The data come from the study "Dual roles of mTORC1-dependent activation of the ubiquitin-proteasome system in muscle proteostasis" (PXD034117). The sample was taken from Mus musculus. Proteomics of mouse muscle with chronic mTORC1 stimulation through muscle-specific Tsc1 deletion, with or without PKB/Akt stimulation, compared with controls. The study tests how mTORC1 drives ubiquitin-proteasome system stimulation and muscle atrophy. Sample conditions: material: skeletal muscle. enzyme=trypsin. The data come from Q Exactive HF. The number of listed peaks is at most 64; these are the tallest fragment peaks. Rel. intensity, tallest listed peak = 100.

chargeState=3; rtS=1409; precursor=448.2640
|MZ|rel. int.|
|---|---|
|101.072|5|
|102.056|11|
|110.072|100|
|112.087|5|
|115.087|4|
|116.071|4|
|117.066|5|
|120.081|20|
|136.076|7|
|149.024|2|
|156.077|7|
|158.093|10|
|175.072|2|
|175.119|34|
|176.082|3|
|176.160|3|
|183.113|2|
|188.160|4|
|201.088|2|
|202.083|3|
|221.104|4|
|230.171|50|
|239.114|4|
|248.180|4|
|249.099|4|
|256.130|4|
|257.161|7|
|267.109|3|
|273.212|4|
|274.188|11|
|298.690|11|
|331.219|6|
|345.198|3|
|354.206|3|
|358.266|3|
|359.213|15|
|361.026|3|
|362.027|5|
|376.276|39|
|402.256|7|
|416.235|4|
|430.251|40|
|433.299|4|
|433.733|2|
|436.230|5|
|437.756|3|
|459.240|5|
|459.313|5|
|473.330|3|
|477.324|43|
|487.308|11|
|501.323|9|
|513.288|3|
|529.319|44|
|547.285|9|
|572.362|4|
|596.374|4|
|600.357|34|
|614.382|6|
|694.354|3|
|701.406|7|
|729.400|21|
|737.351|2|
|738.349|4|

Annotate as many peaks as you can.
y1 +K[TMT6plex] (376.276), y2 +T (477.324), y3 +H (614.382), b1 +[TMT6plex]-E (359.213), b2 +A (430.251), b3 +V (529.319), b4 +A (600.357), b5 +E (729.400), b6(2+) +H (433.733), y1-H2O (358.266), y2-H2O (459.313), y3-H2O (596.374), y3-H2O(2+) (298.690), a1 (331.219), a2 (402.256), a3 (501.323), a4 (572.362), a5 (701.406), int. AE (201.088), int. HT-H2O (221.104), int. HT (239.114), int. EH-H2O (249.099), int. EH (267.109), Imm-E (102.056), Imm-H (110.072), whole tag (230.171)

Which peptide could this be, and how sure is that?
[TMT6plex]-EAVAEHTK[TMT6plex]
Confidence: very high

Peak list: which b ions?
b1, b2, b3, b4, b5 and b6.

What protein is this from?
Prolyl endopeptidase-like (Prepl, Q8C167), residues 660 to 667.

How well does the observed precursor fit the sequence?
Calculated m/z: 448.2625; error: +3.2 ppm.

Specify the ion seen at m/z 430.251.
The peak at m/z 430.251 belongs to b2, i.e. the first 2 residues (EA), charge 1+.